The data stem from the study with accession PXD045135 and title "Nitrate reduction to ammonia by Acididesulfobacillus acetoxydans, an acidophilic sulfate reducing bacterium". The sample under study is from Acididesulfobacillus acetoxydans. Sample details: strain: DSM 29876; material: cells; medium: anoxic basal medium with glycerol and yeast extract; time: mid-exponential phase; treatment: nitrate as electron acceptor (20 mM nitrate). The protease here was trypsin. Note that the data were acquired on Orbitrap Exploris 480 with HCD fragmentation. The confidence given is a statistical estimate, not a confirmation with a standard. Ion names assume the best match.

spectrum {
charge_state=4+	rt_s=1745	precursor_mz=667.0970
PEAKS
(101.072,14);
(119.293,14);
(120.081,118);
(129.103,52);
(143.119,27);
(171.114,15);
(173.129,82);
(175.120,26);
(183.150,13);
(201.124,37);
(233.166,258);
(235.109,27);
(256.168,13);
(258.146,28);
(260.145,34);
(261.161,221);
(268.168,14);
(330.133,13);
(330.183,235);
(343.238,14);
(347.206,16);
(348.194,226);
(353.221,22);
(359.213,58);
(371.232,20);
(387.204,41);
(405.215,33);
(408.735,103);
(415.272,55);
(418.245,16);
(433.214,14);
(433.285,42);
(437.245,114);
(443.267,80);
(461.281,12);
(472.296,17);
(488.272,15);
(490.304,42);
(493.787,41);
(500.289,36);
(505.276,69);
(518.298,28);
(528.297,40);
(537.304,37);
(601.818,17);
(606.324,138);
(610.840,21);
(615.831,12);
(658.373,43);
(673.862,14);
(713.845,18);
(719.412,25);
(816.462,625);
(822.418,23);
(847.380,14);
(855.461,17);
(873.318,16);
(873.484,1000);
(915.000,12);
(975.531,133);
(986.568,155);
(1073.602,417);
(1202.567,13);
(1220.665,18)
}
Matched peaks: 175.12 -> y1 +R | 847.38 -> y7 | 1202.57 -> y10 +QNL | 822.42 -> b7 | 713.85 -> y12-NH3++ | 101.07 -> immonium Q
Best candidate: KLHMSQPSISLQIQNLEDHYGAR, probability 60%
Measured neutral mass: 2664.359 Da
Another precursor seems to contribute: LFSIGPITSATAR (2+), giving 261.16 -> b2 | 347.21 -> y3 | 348.19 -> b3 | 505.28 -> y5 | 518.30 -> b5 | 606.32 -> y6 | 816.46 -> y8 | 873.48 -> y9 | 986.57 -> y10 | 1073.60 -> y11 | 1220.67 -> y12